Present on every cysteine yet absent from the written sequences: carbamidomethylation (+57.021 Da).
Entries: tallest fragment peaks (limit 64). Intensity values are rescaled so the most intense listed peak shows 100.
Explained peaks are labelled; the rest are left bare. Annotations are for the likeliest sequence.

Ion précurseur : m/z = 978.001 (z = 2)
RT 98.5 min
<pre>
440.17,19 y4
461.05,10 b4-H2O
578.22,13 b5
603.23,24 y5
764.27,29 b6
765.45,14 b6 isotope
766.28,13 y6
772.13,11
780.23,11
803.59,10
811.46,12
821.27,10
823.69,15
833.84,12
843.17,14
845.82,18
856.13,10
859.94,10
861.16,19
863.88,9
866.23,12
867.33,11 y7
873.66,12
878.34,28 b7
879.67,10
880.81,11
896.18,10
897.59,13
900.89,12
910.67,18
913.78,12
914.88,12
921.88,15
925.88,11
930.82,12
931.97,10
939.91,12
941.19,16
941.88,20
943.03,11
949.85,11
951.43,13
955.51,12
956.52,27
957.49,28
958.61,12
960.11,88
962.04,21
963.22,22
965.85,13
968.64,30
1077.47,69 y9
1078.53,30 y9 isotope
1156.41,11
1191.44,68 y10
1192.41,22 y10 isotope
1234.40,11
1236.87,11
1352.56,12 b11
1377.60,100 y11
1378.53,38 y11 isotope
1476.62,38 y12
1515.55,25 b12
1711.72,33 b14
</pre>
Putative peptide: YDSIVWNPITYYPVPK
Confidence in the match: 99%
Modified residues: none
Formula: C96H135N19O25
Theoretical neutral mass: 1953.9877 Da
Explained intensity: 46%
Cleavages seen: 9 of 15
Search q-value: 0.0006
Protein: Uncharacterized lipoprotein YdcL (ydcL, P64452)
Location: 65-80
Neutral mass: 1953.987 Da
Order not shown by the fragments: Y1-I4, P8-I9, P13-V14, P15-K16

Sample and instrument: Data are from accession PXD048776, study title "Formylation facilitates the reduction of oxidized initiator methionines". Sample origin: Escherichia coli. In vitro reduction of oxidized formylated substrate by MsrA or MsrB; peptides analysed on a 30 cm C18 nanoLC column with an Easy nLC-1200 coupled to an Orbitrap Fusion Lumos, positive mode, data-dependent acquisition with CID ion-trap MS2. Recorded for this sample: method: C18 nanoLC, Orbitrap Fusion Lumos, positive mode, DDA CID. Protein digestion was performed with trypsin. Method used for fragmentation: CID. Low-resolution MS/MS; allow 0.5 m/z on fragment masses.